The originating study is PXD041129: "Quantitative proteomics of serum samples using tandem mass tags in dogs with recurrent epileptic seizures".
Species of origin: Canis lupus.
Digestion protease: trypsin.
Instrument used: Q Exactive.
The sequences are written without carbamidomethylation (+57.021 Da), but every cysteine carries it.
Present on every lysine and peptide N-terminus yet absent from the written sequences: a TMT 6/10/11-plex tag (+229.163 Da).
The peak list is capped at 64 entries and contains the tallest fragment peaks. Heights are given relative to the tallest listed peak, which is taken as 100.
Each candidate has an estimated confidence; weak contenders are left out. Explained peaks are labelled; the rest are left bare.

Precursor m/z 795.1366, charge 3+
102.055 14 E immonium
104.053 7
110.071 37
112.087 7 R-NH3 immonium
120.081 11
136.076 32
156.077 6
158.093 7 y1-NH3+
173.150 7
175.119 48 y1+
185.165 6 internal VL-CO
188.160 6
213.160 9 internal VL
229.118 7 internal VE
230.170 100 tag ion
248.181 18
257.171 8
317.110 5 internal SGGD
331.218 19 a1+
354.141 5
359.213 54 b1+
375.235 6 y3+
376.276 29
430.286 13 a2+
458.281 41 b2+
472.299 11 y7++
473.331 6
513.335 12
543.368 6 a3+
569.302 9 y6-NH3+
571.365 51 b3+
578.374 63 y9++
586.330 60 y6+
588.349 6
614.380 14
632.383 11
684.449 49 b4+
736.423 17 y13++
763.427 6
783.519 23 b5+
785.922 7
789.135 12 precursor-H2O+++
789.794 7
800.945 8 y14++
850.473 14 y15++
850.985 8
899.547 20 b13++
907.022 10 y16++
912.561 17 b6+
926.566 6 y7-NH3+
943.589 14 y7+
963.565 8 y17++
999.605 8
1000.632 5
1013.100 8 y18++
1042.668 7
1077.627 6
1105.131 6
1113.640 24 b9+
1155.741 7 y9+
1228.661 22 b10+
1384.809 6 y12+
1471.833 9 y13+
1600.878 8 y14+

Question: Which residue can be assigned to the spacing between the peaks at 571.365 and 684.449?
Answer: Spacing 113.084 -> leucine or isoleucine (L/I), residue mass 113.084.

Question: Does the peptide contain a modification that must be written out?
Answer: Negative.

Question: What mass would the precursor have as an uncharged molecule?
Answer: 2382.388 Da [(m/z − 1.00728) × 3].

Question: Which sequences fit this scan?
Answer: EVLLVESGGDLVKPGGSLR
Certainty: 0.99
Alternatives: none

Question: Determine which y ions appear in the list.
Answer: y1, y3, y6, y7, y9, y12, y13, y14, y15, y16, y17 and y18.

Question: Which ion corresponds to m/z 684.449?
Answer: The peak at m/z 684.449 belongs to b4+, i.e. the first 4 residues (EVLL), charge 1+.